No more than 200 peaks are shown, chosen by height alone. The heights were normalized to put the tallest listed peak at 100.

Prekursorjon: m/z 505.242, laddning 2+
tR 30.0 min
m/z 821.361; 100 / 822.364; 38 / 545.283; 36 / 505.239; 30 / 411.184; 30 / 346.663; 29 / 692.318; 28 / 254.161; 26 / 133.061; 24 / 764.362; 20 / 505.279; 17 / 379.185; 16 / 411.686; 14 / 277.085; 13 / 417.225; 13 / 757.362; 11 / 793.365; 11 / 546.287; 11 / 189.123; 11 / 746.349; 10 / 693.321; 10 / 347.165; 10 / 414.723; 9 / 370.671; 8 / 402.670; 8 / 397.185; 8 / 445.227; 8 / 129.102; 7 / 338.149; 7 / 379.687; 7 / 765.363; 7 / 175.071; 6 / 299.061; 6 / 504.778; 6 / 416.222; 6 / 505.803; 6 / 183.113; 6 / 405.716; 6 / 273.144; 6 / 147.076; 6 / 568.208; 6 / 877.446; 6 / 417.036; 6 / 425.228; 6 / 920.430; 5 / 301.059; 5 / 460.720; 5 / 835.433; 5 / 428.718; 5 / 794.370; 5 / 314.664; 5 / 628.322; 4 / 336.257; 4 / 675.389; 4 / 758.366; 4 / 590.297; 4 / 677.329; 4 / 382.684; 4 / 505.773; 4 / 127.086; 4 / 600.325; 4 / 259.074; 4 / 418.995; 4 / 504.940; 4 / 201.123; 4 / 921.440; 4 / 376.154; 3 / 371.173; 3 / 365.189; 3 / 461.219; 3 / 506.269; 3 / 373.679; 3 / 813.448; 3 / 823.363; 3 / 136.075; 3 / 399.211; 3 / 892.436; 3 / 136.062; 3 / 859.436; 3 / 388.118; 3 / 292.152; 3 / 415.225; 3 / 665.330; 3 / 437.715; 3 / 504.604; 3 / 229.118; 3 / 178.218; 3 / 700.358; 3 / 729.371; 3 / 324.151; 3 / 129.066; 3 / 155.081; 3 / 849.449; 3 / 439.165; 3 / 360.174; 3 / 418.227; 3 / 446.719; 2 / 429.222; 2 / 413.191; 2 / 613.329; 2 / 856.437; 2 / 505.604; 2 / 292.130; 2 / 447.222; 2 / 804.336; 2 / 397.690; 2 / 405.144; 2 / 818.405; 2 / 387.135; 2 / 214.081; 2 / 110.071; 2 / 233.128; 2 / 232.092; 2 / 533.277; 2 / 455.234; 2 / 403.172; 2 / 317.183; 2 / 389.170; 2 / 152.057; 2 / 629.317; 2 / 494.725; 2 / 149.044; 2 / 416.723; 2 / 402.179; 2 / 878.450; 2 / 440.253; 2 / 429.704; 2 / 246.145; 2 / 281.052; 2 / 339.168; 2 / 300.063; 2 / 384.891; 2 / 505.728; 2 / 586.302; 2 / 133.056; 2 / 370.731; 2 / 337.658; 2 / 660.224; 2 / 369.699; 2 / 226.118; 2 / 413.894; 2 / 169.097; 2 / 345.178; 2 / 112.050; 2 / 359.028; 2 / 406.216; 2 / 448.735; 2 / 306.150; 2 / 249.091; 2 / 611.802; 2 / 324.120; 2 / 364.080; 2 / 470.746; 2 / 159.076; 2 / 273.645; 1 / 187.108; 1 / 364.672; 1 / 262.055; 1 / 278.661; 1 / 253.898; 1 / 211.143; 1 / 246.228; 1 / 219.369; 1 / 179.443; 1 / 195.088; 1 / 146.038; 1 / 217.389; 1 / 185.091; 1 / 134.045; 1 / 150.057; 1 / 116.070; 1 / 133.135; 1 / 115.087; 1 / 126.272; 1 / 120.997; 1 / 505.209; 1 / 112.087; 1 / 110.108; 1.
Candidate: RPYQM[+15.9949]EVA
Estimated probability: 0.99
Molecular formula: C43H68N12O14S
Bond coverage: 6 of 7
Protein: Interferon-induced helicase C domain-containing protein 1 (IFIH1, Q9BYX4)
Residues: 309-316
Observed mass: 1008.469 Da
Explained peaks: 821.361 = b6 | 822.364 = b6 iso1 | 545.283 = b4 | 505.239 = precursor^2 | 411.184 = b6^2 | 346.663 = b5^2 | 692.318 = b5 | 254.161 = b2 | 411.686 = b6^2 iso1 | 277.085 = internal M[+15.9949]E | 417.225 = b3 | 757.362 = b6-CH4SO | 793.365 = a6 | 546.287 = b4 iso1 | 189.123 = y2 | 693.321 = b5 iso1 | 347.165 = b5^2 iso1 | 402.670 = b6-NH3^2 | 338.149 = b5-NH3^2 | 273.144 = b4^2 | 568.208 = internal YQM[+15.9949]E | 920.430 = b7 | 460.720 = b7^2 | 794.370 = a6 iso1 | 628.322 = b5-CH4SO | 758.366 = b6-CH4SO iso1 | 259.074 = internal M[+15.9949]E-H2O | 201.123 = internal EV-CO | 921.440 = b7 iso1 | 376.154 = internal M[+15.9949]EV | 461.219 = b7^2 iso1 | 823.363 = b6 iso2 | 136.075 = immonium Y | 399.211 = b3-H2O | 892.436 = a7 | 229.118 = internal EV | 439.165 = internal YQM[+15.9949] | 418.227 = b3 iso1 | 856.437 = b7-CH4SO | 292.130 = internal YQ | 804.336 = b6-NH3 | 405.144 = internal QM[+15.9949]E | 387.135 = internal QM[+15.9949]E-H2O | 403.172 = b6-NH3^2 iso1 | 402.179 = b6-H2O^2 | 337.658 = b5-H2O^2 | 249.091 = internal M[+15.9949]E-CO | 273.645 = b4^2 iso1 | 112.087 = immonium R-NH3

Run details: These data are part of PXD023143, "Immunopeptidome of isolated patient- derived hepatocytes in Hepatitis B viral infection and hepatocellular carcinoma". The sample was prepared from Homo sapiens. Sample conditions: extract: HLA-I bound peptides (immunoprecipitation). No protease was used to prepare these peptides. Instrument used: Orbitrap Fusion Lumos. Fragmentation used: HCD.